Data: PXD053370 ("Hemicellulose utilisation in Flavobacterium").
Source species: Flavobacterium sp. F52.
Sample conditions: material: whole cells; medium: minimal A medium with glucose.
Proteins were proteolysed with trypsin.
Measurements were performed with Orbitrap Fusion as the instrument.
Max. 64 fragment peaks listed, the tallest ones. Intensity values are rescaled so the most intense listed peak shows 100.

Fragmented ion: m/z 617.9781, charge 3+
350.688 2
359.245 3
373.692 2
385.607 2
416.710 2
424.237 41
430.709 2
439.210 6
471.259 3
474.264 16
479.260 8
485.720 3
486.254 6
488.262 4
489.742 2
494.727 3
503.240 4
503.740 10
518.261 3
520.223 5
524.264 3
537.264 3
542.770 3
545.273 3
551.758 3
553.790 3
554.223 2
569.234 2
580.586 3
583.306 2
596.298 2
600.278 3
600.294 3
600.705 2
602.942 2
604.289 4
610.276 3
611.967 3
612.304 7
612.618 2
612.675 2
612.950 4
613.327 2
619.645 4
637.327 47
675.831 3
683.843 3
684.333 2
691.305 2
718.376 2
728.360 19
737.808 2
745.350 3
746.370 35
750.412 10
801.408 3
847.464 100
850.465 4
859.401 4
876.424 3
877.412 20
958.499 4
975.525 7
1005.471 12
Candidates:
1. EKLDPYMQPLYDALR (very high)
PTMs: none
Molecular formula: C84H130N20O25S
Mass error: -6.0 ppm
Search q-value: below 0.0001
Precursor neutral mass: 1850.912 Da
Fragment annotation:
y3: 359.245
y4: 474.264
y5: 637.327
y6: 750.412
y7: 847.464
y7^2: 424.237
y8: 975.525
y8^2: 488.262
y9^2: 553.790
y11^2: 683.843
b4: 486.254
b5: 583.306
b6: 746.370
b6^2: 373.692
b7: 877.412
b7^2: 439.210
b8: 1005.471
b8^2: 503.240
b9^2: 551.758
y8-NH3: 958.499
y8-H2O^2: 479.260
y9-NH3^2: 545.273
b6-H2O: 728.360
b7-H2O: 859.401
b8-NH3^2: 494.727
a6: 718.376
parent-NH3^3: 612.304
int PYMQ: 520.223